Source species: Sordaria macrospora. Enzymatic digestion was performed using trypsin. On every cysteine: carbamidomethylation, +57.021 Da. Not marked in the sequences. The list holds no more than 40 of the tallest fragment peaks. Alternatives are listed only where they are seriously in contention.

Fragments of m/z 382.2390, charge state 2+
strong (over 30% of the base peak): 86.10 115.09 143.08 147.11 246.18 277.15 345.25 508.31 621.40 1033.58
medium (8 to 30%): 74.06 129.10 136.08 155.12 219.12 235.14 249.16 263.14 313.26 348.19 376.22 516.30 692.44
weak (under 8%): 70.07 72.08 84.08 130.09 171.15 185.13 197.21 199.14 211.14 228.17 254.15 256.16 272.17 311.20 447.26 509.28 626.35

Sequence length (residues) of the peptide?
Its length is 7 residues.

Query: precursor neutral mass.
762.463 Da, where the mass equals 2 times (m/z − 1.00728).

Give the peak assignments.
147.11	y1
246.18	y2
345.25	y3
508.31	y4
621.40	y5
311.20	y5++
692.44	y6
143.08	b2
256.16	b3
129.10	y1-H2O
130.09	y1-NH3
115.09	a2
228.17	a3
171.15	int. VV-CO
185.13	int. AL
199.14	int. VV
235.14	int. YV-CO
249.16	int. LY-CO
263.14	int. YV
277.15	int. LY
348.19	int. ALY
376.22	int. LYV
447.26	int. ALYV
72.08	immonium V
84.08	immonium K-NH3
86.10	immonium L/I
136.08	immonium Y

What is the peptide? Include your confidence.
{"AALYVVK": 0.99}

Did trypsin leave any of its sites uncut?
The peptide contains none.

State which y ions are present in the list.
y1, y2, y3, y4, y5 and y6.

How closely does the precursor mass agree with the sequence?
With a calculated m/z of 382.2393, the error comes to -0.7 ppm.